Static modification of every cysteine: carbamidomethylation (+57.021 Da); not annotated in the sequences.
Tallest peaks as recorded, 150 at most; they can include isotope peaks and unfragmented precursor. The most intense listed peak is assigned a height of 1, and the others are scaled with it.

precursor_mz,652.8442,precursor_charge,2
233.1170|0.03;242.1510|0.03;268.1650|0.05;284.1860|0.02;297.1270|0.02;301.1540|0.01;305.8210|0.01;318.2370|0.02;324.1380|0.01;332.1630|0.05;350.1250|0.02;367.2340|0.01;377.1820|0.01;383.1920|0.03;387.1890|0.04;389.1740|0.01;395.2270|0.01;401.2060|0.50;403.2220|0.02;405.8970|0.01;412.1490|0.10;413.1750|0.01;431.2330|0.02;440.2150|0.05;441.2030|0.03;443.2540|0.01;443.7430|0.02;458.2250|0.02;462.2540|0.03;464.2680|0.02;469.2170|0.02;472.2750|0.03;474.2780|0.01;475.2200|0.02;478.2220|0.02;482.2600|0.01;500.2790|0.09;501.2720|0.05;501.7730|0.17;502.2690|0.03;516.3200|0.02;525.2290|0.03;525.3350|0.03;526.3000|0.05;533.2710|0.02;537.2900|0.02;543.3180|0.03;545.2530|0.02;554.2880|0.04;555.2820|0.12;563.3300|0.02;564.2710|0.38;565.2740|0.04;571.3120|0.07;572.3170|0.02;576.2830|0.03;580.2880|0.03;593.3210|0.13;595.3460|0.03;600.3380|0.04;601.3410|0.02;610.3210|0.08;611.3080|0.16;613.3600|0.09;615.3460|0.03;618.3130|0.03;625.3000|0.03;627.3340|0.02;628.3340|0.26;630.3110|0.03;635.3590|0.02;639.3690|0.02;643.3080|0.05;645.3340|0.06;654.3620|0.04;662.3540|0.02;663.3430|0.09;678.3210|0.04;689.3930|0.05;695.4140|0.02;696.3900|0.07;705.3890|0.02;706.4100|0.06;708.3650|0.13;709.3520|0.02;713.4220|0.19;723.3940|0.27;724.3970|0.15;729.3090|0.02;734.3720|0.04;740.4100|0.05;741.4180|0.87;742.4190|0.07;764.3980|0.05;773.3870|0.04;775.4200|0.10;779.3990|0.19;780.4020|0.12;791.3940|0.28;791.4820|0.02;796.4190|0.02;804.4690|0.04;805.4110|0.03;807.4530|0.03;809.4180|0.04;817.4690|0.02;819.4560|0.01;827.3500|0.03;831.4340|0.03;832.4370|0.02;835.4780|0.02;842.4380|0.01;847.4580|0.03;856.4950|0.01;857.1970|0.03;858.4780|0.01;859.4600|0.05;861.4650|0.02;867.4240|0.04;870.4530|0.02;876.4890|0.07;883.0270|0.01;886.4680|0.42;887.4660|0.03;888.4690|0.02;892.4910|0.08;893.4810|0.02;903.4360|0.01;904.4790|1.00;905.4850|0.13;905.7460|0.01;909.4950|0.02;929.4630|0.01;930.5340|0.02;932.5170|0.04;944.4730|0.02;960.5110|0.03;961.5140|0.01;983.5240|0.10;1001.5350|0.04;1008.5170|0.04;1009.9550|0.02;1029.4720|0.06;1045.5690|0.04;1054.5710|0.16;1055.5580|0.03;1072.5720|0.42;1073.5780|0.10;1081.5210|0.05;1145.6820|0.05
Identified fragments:
233.1170	y2+ +VD
401.2060	y4+ +PA
564.2710	y5+ +Y
734.3720	y7+ +GI
847.4580	y8+ +L
242.1510	b2+ +QI
458.2250	b4+ +SE
571.3120	b5+ +L
628.3340	b6+ +G
741.4180	b7+ +I
904.4790	b8+ +Y
1001.5350	b9+ +P
1072.5720	b10+ +A
383.1920	y4-H2O+
440.2150	b4-H2O+
441.2030	b4-NH3+
554.2880	b5-NH3+
610.3210	b6-H2O+
611.3080	b6-NH3+
886.4680	b8-H2O+
983.5240	b9-H2O+
1054.5710	b10-H2O+
1055.5580	b10-NH3+
543.3180	a5+
600.3380	a6+
713.4220	a7+
876.4890	a8+
268.1650	int. PAV
332.1630	int. YPA
387.1890	int. SELG
431.2330	int. GIYP
443.2540	int. ISEL
565.2740	y5+ 13C
572.3170	b5+ 13C
601.3410	a6+ 13C
742.4190	b7+ 13C
887.4660	b8-H2O+ 13C
888.4690	b8-H2O+ 13C2
905.4850	b8+ 13C
1073.5780	b10+ 13C
Peptide candidates:
- QISELGIYPAVD - 0.99
Monoisotopic mass: 1303.6660 Da | Precursor error: +6.0 ppm | Bond coverage: 8 of 11 | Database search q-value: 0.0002 | Measured neutral mass: 1303.674 Da | Specificity: one end was not made by the enzyme | Order taken from the database: Q1-I2, S3-E4, V11-D12

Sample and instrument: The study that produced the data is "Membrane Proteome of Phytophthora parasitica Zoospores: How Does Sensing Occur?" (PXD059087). The material is from Phytophthora nicotianae. Sample conditions: material: zoospore flagella membrane fraction; time: zoospore stage; medium: V8 liquid medium, then 2% water agar for 7 days, zoospores released in water; extract: membrane-enriched (Mem-PER), SDS-PAGE gel band in-gel tryptic digest. The proteins had been digested by trypsin. Tandem mass spectra were obtained on timsTOF Pro.